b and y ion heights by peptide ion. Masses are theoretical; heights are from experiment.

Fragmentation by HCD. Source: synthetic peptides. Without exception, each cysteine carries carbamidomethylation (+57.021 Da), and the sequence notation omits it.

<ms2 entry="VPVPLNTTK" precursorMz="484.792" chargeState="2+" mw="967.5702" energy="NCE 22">
<MZ>147.113 197.128 296.197 337.198 386.732 435.258 673.388 772.456 869.509</MZ>
<i>10 490 310 70 130 999 480 120 60</i>
<ann>"y1" "b2" "b3" "y6²⁺" "y7²⁺" "y8²⁺" "y6" "y7" "y8"</ann>
</ms2>

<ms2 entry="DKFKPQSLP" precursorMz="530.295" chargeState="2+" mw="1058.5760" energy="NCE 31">
<MZ>116.071 229.155 244.129 372.706 391.198 416.222 444.245 472.764 519.293 541.298 669.393 744.404 816.461 831.436 944.520</MZ>
<i>999 70 170 20 120 80 20 220 90 90 70 60 130 130 490</i>
<ann>"y1" "y2" "b2" "b6²⁺" "b3" "b7²⁺" "y4" "b8²⁺" "b4" "y5" "y6" "b6" "y7" "b7" "b8"</ann>
</ms2>

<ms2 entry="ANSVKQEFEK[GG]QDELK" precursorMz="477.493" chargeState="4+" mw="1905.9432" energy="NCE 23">
<MZ>147.113 186.087 260.197 437.735 502.256 504.266 512.595 545.618 574.628 575.791 612.643 632.325 768.389</MZ>
<i>70 250 130 160 70 140 230 130 999 160 430 110 120</i>
<ann>"y1" "b2" "y2" "y6²⁺" "y7²⁺" "y4" "y11³⁺" "y12³⁺" "y13³⁺" "y8²⁺" "y14³⁺" "y5" "y11²⁺"</ann>
</ms2>

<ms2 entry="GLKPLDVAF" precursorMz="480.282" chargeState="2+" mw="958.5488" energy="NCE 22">
<MZ>166.086 171.113 237.123 299.208 312.689 336.192 362.224 397.742 509.345 624.372 661.356 723.440 789.451 794.477</MZ>
<i>999 40 400 20 10 10 120 120 20 380 90 789 100 989</i>
<ann>"y1" "b2" "y2" "b3" "b6²⁺" "y3" "b7²⁺" "b8²⁺" "b5" "b6" "y6" "b7" "y7" "b8"</ann>
</ms2>

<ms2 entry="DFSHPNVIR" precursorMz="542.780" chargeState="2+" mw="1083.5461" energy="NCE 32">
<MZ>175.119 263.103 288.203 299.687 350.135 368.217 411.733 485.267 487.194 501.314 598.367 735.426 797.358 822.458 910.442</MZ>
<i>80 60 20 20 20 180 120 90 90 40 999 100 30 110 20</i>
<ann>"y1" "b2" "y2" "y5²⁺" "b3" "y6²⁺" "y7²⁺" "y8²⁺" "b4" "y4" "y5" "y6" "b7" "y7" "b8"</ann>
</ms2>